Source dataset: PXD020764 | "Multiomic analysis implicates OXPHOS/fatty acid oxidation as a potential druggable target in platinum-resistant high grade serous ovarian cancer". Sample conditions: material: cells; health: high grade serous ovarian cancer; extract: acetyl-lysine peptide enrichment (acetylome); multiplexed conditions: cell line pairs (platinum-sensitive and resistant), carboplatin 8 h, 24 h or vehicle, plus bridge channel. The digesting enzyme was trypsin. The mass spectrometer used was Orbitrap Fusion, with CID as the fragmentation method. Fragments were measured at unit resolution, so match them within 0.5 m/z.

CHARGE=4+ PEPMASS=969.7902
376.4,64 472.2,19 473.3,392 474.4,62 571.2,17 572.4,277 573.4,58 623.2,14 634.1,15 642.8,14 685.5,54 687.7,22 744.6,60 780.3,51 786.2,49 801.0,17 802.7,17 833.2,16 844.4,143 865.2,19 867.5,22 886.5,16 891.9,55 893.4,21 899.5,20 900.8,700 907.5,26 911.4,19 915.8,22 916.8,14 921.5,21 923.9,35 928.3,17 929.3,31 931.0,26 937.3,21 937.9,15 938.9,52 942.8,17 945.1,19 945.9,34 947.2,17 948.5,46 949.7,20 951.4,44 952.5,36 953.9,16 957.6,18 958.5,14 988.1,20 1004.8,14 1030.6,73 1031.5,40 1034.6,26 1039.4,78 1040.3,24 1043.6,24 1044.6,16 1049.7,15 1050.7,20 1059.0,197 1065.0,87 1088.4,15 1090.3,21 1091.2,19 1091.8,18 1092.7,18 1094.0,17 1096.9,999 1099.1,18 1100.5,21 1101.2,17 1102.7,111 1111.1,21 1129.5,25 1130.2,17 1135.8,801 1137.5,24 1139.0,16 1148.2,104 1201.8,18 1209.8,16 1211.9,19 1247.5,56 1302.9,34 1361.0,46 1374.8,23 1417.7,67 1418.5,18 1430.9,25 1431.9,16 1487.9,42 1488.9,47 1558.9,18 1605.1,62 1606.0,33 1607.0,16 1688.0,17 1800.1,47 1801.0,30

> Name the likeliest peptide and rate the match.
[TMT6plex]-VMQQQQQTTQQQLPQK[Acetyl]VQAQVIQETIVPK[TMT6plex]
Certainty: secure, 99%

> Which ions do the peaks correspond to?
473.3 is y2, 474.4 is y2+i, 572.4 is y3, 573.4 is y3+i, 685.5 is y4, 844.4 is b5, 900.8 is b13²⁺, 1043.6 is y7, 1044.6 is y7+i, 1096.9 is y26³⁺, 1100.5 is b7

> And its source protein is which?
Splicing factor 3A subunit 1 (SF3A1, Q15459), residues 116 to 144.